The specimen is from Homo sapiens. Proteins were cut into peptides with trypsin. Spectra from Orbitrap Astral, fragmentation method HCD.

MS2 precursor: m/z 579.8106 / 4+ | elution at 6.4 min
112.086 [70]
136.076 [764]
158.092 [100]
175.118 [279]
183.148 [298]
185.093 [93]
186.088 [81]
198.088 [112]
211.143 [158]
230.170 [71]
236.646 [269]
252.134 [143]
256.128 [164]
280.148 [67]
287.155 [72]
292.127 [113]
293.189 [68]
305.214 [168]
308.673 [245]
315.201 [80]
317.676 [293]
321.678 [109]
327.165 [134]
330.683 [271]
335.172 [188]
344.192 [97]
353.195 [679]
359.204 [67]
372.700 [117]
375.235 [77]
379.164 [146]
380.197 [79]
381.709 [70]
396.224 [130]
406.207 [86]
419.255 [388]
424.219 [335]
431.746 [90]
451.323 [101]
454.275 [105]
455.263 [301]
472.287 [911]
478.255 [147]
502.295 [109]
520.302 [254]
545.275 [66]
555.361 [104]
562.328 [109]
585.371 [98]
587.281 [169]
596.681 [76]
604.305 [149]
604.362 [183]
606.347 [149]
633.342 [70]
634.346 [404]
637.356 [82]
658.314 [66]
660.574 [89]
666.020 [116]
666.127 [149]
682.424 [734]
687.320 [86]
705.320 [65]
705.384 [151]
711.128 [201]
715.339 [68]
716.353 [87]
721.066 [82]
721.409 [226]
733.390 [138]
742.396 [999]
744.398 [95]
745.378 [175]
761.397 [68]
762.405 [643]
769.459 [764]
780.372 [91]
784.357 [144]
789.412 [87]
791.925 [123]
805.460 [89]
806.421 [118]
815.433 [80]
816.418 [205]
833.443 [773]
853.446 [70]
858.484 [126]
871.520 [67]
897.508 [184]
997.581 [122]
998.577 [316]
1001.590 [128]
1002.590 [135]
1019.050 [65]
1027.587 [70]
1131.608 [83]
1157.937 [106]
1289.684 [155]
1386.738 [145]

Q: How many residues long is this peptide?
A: A total of 20 residues.

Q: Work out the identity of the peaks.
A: 175.118 -> y1, 375.235 -> y3, 472.287 -> y4, 236.646 -> y4++, 585.371 -> y5, 293.189 -> y5++, 682.424 -> y6, 769.459 -> y7, 897.508 -> y8, 1131.608 -> y10, 1289.684 -> y12, 1386.738 -> y13, 742.396 -> y14++, 806.421 -> y16++, 419.255 -> b1, 520.302 -> b2, 634.346 -> b3, 705.384 -> b4, 762.405 -> b5, 833.443 -> b6, 158.092 -> y1-NH3, 454.275 -> y4-H2O, 455.263 -> y4-NH3, 733.390 -> y14-H2O++, 502.295 -> b2-H2O, 744.398 -> b5-H2O, 745.378 -> b5-NH3, 815.433 -> b6-H2O, 816.418 -> b6-NH3, 606.347 -> a3, 183.148 -> internal PL-CO, 185.093 -> internal SP, 186.088 -> internal NA, 211.143 -> internal PL, 252.134 -> internal PPG, 256.128 -> internal PGT, 292.127 -> internal YQ, 327.165 -> internal PGTA, 424.219 -> internal PPGTA, 587.281 -> internal PPGTAY, 112.086 -> imm. R-NH3, 136.076 -> imm. Y, 305.214 -> intact tag

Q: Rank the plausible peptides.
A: [TMTpro]-NTNAGAPPGTAYQSPLPLSR
Estimated probability: 0.99
Competing matches: n/a

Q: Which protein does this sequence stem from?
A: 2-oxoglutarate dehydrogenase complex component E1 (OGDH, Q02218), residues 82 to 101.

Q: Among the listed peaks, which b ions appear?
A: b1, b2, b3, b4, b5 and b6.

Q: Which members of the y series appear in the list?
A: y1, y3, y4, y5, y6, y7, y8, y10, y12, y13, y14 and y16.